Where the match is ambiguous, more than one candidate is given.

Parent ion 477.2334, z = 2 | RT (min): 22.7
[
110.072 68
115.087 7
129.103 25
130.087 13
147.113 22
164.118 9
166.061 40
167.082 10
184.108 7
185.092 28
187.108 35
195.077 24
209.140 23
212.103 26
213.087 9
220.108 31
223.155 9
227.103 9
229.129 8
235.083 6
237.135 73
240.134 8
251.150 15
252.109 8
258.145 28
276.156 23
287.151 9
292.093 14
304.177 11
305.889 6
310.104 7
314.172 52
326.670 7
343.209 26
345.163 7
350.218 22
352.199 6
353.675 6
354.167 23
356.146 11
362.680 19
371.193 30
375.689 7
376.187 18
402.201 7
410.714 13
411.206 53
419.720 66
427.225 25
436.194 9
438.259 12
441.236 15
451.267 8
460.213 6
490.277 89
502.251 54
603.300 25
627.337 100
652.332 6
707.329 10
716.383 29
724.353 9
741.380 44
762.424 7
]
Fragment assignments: 187.11 -> y2; 343.21 -> y3; 490.28 -> y4; 627.34 -> y5; 314.17 -> y5++; 741.38 -> y6; 371.19 -> y6++; 419.72 -> y7++; 213.09 -> b2; 724.35 -> y6-NH3; 362.68 -> y6-NH3++; 411.21 -> y7-NH3++; 195.08 -> b2-H2O; 310.10 -> b3-NH3; 185.09 -> a2; 184.11 -> int(PN-CO); 212.10 -> int(PN); 252.11 -> int(NH); 304.18 -> int(FR); 441.24 -> int(HFR); 652.33 -> int(PNHFR); 110.07 -> imm H
Proposed peptides:
* DPNHFRPA	near certain
PTMs: none; Bonds covered: 6 of 7; Measured neutral mass: 952.452 Da

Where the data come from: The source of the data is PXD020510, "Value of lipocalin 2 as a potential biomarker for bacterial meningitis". Origin (species): Homo sapiens. Experimental condition: material: cerebrospinal fluid. The sample was digested using trypsin. Data were collected on Q Exactive HF.